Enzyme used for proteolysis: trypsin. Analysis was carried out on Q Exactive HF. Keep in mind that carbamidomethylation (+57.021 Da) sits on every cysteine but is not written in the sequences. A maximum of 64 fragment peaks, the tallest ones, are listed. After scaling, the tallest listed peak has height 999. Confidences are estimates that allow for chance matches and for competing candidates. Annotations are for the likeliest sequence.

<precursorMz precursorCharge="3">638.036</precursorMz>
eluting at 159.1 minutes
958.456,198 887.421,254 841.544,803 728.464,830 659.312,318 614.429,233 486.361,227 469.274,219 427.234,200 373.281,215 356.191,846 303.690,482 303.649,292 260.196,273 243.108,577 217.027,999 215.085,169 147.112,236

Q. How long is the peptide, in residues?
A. Residues: 17.

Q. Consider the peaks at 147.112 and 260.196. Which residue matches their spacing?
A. The distance between the peaks is 113.084, which fits the residue mass of leucine or isoleucine (L/I), 113.084.

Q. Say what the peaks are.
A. 147.112 [y1] | 215.085 [b2-H2O] | 243.108 [internal NQ] | 260.196 [y2] | 356.191 [internal INQ] | 373.281 [y3] | 469.274 [internal LINQ] | 486.361 [y4] | 614.429 [y5] | 659.312 [b6] | 728.464 [y6] | 841.544 [y7] | 887.421 [b8] | 958.456 [b9]

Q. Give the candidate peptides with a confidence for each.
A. MTLGQQIDALINQIILK (confidence 0.99)

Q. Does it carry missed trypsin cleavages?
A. Zero.

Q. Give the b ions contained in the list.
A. b6, b8 and b9.

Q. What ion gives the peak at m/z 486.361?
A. Peak at m/z 486.361, assigned y4: the last 4 residues (IILK), charge 1+.

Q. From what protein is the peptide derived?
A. Zinc-dependent MarR family transcriptional regulator (IGS65_008670, A0AAX1K2R6), residues 1 to 17.